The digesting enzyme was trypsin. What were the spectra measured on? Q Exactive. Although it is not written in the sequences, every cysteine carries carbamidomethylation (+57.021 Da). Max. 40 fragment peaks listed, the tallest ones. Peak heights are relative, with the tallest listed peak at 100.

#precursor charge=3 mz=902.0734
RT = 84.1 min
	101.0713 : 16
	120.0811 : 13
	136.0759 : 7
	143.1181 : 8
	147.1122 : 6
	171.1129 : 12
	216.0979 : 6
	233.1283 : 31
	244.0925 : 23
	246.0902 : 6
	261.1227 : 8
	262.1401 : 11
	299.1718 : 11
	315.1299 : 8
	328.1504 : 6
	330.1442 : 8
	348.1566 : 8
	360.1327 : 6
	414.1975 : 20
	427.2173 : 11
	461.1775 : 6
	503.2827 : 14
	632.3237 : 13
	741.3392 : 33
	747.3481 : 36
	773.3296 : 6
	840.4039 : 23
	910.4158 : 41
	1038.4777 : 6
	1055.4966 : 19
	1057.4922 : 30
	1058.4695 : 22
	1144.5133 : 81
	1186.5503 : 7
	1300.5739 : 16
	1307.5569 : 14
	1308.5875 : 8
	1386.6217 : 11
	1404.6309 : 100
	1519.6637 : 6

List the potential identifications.
VAQDPTEVTNMNPYSFYDELQDK [0.99]

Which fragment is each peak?
* 101.0713 = imm Q
* 120.0811 = imm F
* 136.0759 = imm Y
* 143.1181 = a2
* 147.1122 = y1
* 171.1129 = b2
* 216.0979 = TN internal
* 233.1283 = PY-CO internal
* 244.0925 = QD internal
* 246.0902 = NM internal
* 261.1227 = PY internal
* 262.1401 = y2
* 299.1718 = b3
* 315.1299 = AQD internal
* 328.1504 = PTE internal
* 330.1442 = PYS-H2O internal
* 348.1566 = PYS internal
* 360.1327 = NMN internal
* 414.1975 = b4
* 427.2173 = PTEV internal
* 461.1775 = TNMN internal
* 503.2827 = y4
* 632.3237 = y5
* 741.3392 = b7
* 747.3481 = y6
* 840.4039 = b8
* 910.4158 = y7
* 1038.4777 = b10-NH3
* 1055.4966 = b10
* 1057.4922 = y8
* 1144.5133 = y9
* 1186.5503 = b11
* 1300.5739 = b12
* 1307.5569 = y10
* 1386.6217 = y11-H2O
* 1404.6309 = y11

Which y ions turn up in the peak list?
y1, y2, y4, y5, y6, y7, y8, y9, y10 and y11.

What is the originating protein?
Male fertility factor kl5 (kl-5, Q5LJN5), residues 1026 to 1048.

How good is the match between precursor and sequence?
Calculated m/z: 902.0743; error: -1.0 ppm.